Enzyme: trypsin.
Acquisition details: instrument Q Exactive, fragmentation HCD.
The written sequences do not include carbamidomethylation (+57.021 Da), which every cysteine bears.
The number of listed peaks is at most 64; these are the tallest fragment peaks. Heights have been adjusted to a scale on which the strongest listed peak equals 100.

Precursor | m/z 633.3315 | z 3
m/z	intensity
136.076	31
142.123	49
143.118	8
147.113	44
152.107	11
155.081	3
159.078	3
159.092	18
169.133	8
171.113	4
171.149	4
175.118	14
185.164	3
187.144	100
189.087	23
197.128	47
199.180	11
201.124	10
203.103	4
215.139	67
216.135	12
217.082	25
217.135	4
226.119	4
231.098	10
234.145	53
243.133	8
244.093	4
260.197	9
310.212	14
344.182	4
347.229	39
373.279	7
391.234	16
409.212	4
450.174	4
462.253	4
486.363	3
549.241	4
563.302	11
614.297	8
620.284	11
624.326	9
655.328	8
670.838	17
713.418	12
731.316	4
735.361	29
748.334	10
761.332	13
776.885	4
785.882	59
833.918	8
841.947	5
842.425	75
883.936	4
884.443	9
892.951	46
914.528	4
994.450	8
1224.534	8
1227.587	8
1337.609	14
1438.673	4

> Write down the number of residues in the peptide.
16 amino acid residues.

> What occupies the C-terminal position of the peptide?
K, lysine.

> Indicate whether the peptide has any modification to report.
No, none to report.

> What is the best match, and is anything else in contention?
ITLTELSERYETDLSK, 99%

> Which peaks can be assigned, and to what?
147.113: y1 | 234.145: y2 | 347.229: y3 | 462.253: y4 | 563.302: y5 | 1227.587: y10 | 614.297: y10 2+ | 670.838: y11 2+ | 735.361: y12 2+ | 785.882: y13 2+ | 842.425: y14 2+ | 892.951: y15 2+ | 215.139: b2 | 216.135: y2-H2O | 776.885: y13-H2O 2+ | 833.918: y14-NH3 2+ | 883.936: y15-H2O 2+ | 884.443: y15-NH3 2+ | 197.128: b2-H2O | 310.212: b3-H2O | 187.144: a2 | 189.087: internal SE-CO | 201.124: internal LS | 203.103: internal TE-CO | 217.082: internal SE | 231.098: internal TE | 243.133: internal EL | 344.182: internal LTE | 136.076: immonium Y

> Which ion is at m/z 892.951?
m/z 892.951 = y15 2+; the last 15 residues (TLTELSERYETDLSK), charge 2+.

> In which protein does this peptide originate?
Sodium/potassium-transporting ATPase subunit alpha (TRIADDRAFT_63163, B3RIH3, Trichoplax adhaerens), residues 15 to 30.